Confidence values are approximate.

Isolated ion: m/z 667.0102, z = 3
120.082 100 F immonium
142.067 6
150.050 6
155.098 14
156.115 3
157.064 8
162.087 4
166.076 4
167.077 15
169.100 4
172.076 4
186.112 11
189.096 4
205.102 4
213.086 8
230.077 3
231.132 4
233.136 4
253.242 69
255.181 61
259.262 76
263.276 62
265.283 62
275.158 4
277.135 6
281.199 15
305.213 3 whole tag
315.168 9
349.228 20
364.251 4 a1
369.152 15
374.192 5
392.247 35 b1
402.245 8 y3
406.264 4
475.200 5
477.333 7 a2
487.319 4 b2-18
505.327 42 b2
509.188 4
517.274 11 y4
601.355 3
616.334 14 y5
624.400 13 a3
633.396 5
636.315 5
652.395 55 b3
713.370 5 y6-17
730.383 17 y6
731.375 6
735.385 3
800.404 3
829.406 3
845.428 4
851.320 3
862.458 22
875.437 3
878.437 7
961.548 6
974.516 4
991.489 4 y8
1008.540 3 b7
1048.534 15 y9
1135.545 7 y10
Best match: [TMTpro]-SIFPDSGNFNVDNIR
Match probability: 99%
Other candidates: none
PTMs: a TMTpro tag on the N-terminus
Elemental formula: C82[13C]7H136N22[15N]2O28
Monoisotopic mass: 1998.0131 Da
Error: -2.2 ppm
Explained intensity: 37%
Bond coverage: 10 of 14
Measured neutral mass: 1998.009 Da
Termini: one end was not made by the enzyme

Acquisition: The sample analysed here came from Cricetulus griseus. The sample: run type: fraction series; strain: CHO-K1 GS; material: cells; extract: tryptic peptides, high pH reversed-phase fraction; fraction: fraction 3. Proteins were subjected to digestion with trypsin. Recorded on timsTOF Pro.